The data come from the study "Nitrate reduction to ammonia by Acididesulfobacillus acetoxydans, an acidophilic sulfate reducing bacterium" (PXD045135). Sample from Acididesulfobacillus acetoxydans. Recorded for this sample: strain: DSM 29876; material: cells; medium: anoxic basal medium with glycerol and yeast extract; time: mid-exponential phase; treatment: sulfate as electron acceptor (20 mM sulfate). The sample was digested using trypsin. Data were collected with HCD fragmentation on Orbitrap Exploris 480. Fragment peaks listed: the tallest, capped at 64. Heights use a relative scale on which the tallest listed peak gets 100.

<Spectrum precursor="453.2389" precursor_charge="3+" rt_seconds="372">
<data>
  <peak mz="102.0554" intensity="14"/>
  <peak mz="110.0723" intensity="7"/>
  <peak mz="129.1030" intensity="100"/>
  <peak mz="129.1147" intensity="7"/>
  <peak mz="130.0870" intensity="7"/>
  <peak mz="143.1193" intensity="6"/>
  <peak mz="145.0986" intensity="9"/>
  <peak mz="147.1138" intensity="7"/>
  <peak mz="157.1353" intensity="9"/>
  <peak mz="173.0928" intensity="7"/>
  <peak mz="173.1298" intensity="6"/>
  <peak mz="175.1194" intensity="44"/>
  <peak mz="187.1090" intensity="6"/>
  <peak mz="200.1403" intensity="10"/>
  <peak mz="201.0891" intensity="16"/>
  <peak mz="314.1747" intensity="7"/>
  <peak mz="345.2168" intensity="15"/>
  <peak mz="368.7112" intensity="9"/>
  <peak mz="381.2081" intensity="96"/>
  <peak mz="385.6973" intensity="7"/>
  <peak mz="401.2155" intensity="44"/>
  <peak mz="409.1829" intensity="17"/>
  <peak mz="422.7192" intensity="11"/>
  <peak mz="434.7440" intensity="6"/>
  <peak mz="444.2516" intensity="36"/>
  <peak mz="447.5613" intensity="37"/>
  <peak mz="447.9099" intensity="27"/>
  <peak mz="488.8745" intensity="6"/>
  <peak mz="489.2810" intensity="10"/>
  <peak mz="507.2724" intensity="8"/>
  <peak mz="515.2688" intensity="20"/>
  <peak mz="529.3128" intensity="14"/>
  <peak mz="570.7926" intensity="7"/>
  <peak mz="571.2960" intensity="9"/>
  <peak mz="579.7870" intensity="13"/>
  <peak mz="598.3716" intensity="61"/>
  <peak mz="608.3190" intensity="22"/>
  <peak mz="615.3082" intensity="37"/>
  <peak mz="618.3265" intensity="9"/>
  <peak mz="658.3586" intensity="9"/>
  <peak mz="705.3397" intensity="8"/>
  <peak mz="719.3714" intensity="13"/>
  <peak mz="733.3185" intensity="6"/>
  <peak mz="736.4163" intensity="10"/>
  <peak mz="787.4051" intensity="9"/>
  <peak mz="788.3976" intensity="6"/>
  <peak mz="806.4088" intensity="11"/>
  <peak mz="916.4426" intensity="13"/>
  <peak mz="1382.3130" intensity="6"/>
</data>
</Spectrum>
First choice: KAELEEEKPER
Certainty: 0.99
Modifications: none; Monoisotopic mass: 1356.6885 Da; Precursor error: +4.7 ppm; Matched intensity: 34%; Backbone bonds with an ion: 9 of 10; Protein's organism: Acididesulfobacillus acetoxydans; Stretches of unproven order: P9-E10
Fragment annotation: 175.1194 is y1 | 401.2155 is y3 | 529.3128 is y4 | 658.3586 is y5 | 787.4051 is y6 | 916.4426 is y7 | 515.2688 is y8^2+ | 579.7870 is y9^2+ | 615.3082 is y10^2+ | 200.1403 is b2 | 385.6973 is y6-NH3^2+ | 570.7926 is y9-H2O^2+ | 447.5613 is precursor-NH3^3+ | 314.1747 is internal-AEL | 102.0554 is immonium E | 129.1147 is immonium R | 571.2960 is y9-H2O^2+ 13C